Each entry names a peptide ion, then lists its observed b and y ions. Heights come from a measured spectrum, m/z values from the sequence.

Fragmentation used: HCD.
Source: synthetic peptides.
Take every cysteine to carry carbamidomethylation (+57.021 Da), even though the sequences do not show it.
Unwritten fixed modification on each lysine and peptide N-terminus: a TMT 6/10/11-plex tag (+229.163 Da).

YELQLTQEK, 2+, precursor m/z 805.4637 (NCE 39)
<peaks>
376.276(710) "y1"
393.234(540) "b1"
505.318(320) "y2"
522.276(1000) "b2"
633.377(250) "y3"
635.360(410) "b3"
734.425(410) "y4"
763.419(690) "b4"
847.509(260) "y5"
876.503(260) "b5"
975.567(130) "y6"
977.551(140) "b6"
1088.651(150) "y7"
1105.609(70) "b7"
1217.694(110) "y8"
1234.652(90) "b8"
</peaks>

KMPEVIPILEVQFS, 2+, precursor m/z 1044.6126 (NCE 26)
<peaks>
106.050(10) "y1"
253.118(10) "y2"
381.177(80) "y3"
480.245(20) "y4"
587.428(30) "b1"
627.388(70) "b7(2+)"
683.930(260) "b8(2+)"
718.469(60) "b2"
722.372(20) "y6"
740.472(280) "b9(2+)"
804.994(1000) "b10(2+)"
854.528(540) "b11(2+)"
918.557(760) "b12(2+)"
932.509(130) "y8"
944.564(30) "b4"
992.091(190) "b13(2+)"
1043.632(80) "b5"
1045.593(40) "y9"
1156.716(440) "b6"
1366.853(70) "b8"
1479.937(30) "b9"
1608.980(40) "b10"
1708.048(40) "b11"
</peaks>

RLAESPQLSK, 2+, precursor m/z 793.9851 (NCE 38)
<peaks>
376.276(1000) "y1"
386.271(550) "b1"
463.308(600) "y2"
499.355(200) "b2"
506.293(160) "b7(2+)"
576.392(250) "y3"
699.435(810) "b4"
786.467(260) "b5"
801.503(560) "y5"
888.535(650) "y6"
1088.615(190) "y8"
1201.699(190) "y9"
</peaks>

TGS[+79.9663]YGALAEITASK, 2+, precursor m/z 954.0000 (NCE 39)
<peaks>
331.218(580) "b1"
376.276(900) "y1"
388.239(510) "b2"
463.308(1000) "y2"
534.345(680) "y3"
555.238(20) "b3"
635.393(910) "y4"
748.477(360) "y5"
775.323(70) "b5"
846.360(140) "b6"
877.519(340) "y6"
948.556(410) "y7"
959.444(80) "b7"
1030.481(50) "b8"
1132.677(90) "y9"
1159.523(50) "b9"
1189.699(130) "y10"
1272.607(10) "b10"
1352.762(90) "y11"
</peaks>

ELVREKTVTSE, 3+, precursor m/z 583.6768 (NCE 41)
<peaks>
148.060(483) "y1"
235.092(667) "y2"
336.140(150) "y3"
359.213(600) "b1"
364.237(183) "b4(2+)"
428.758(67) "b5(2+)"
472.297(1000) "b2"
571.365(517) "b3"
589.833(100) "y8(2+)"
607.387(83) "b6(2+)"
639.367(117) "y9(2+)"
657.911(267) "b7(2+)"
695.909(300) "y10(2+)"
856.509(133) "b5"
893.514(83) "y6"
1022.557(67) "y7"
</peaks>

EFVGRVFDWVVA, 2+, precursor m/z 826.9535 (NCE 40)
<peaks>
189.123(50) "y2"
359.213(110) "b1"
459.274(10) "b6(2+)"
506.281(90) "b2"
532.808(40) "b7(2+)"
590.322(1000) "b8(2+)"
605.350(100) "b3"
662.371(40) "b4"
683.361(140) "b9(2+)"
732.896(70) "b10(2+)"
782.430(20) "b11(2+)"
1048.557(20) "y9"
1147.626(10) "y10"
1179.636(110) "b8"
1294.694(30) "y11"
1365.715(30) "b9"
</peaks>

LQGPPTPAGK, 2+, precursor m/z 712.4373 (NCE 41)
<peaks>
343.254(630) "b1"
351.721(10) "y5(2+)"
376.276(190) "y1"
433.297(260) "y2"
448.774(100) "y7(2+)"
471.313(620) "b2"
504.334(100) "y3"
528.334(450) "b3"
601.387(1000) "y4"
625.387(90) "b4"
702.435(110) "y5"
799.488(220) "y6"
823.488(120) "b6"
896.540(300) "y7"
953.562(170) "y8"
991.577(30) "b8"
1048.599(20) "b9"
1081.620(40) "y9"
</peaks>